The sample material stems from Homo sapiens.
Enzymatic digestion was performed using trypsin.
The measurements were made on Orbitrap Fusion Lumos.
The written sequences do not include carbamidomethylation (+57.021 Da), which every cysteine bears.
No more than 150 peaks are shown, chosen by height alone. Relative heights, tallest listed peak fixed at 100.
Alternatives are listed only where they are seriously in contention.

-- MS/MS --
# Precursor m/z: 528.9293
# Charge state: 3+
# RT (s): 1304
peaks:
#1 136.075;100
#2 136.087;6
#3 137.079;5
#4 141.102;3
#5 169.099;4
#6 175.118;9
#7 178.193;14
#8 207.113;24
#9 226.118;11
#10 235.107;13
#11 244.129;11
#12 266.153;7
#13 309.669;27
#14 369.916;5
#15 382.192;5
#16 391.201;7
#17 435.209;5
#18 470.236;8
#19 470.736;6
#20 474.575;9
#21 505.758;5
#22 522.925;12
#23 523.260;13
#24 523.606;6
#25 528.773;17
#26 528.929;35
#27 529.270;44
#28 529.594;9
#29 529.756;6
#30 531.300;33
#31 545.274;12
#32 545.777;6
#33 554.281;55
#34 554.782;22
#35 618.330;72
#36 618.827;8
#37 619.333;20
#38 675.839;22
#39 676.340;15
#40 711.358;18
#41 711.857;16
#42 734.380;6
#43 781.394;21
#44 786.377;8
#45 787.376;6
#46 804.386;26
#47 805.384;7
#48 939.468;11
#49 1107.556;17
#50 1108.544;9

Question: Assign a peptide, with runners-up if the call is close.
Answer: YADKPAGTYSGGNKR, probability 99%

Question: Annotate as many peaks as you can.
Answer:
| m/z | ion |
|---|---|
| 136.075 | Y immonium |
| 618.330 | y(6) |
| 554.281 | y(11)^2 |
| 528.929 | prec^3 |
| 531.300 | y(5) |
| 309.669 | y(6)^2 |
| 804.386 | b(8) |
| 207.113 | a(2) |
| 675.839 | y(13)^2 |
| 554.782 | y(11)^2 13C |
| 781.394 | y(7) |
| 619.333 | y(6) 13C |
| 711.358 | y(14)^2 |
| 1107.556 | y(11) |
| 711.857 | y(14)^2 13C |
| 676.340 | y(13)^2 13C |
| 235.107 | b(2) |
| 523.260 | prec-18^3 13C |
| 545.274 | y(11)-18^2 |
| 522.925 | prec-18^3 |
| 939.468 | y(9) |
| 226.118 | internal-PAG |
| 244.129 | internal-DK |
| 175.118 | y(1) |
| 474.575 | y(14)^3 |
| 786.377 | b(8)-18 |
| 470.236 | y(9)^2 |
| 805.384 | b(8) 13C |
| 266.153 | y(5)^2 |
| 391.201 | y(7)^2 |
| 470.736 | y(9)^2 13C |
| 787.376 | b(8)-18 13C |
| 545.777 | y(11)-18^2 13C |
| 382.192 | y(7)-18^2 |
| 505.758 | y(10)^2 |
| 137.079 | Y immonium 13C |